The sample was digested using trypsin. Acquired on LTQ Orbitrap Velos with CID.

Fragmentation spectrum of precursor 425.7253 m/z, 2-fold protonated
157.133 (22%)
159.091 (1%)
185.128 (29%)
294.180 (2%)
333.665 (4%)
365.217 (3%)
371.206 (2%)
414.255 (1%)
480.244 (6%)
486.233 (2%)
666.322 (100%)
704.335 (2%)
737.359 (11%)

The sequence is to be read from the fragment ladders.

Neutral mass 849.436 Da (precursor m/z 425.7253, 2+).

Reading the y ions from the C-terminus, with water plus a proton (19.018) as the start:
y2 294.180: +275.162 = perhaps F + K (order unknown)
y3 365.217: +71.037 = A
y4 480.244: +115.027 = D
y5 666.322: +186.078 = W
y6 737.359: +71.037 = A
Gap from the last y ion to MH+: 113.08 = L/I

b ladder, starting at 1.007 for a proton, read from the N-terminus:
b2 185.128: +184.121 = perhaps A + L/I (order unknown)
b3 371.206: +186.078 = W
b4 486.233: +115.027 = D
b6 704.335: +218.102 = perhaps A + F (order unknown)
From the last b ion to the whole peptide (MH+, less water): 128.10 = K

Across the two ladders, b 704.335 to the complement of y 294.180: 147.06 = F

The peptide in the match is LAWDAFK, at 849.438 Da by calculation. The steps do not tell L from I, so the letters chosen there are not shown by the ladders.

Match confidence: secure, 99%
Assigned peaks: 157.13 a2+ | 159.09 imm W | 185.13 b2+ | 294.18 y2+ | 333.67 y5++ | 365.22 y3+ | 371.21 b3+ | 480.24 y4+ | 486.23 b4+ | 666.32 y5+ | 704.34 b6+ | 737.36 y6+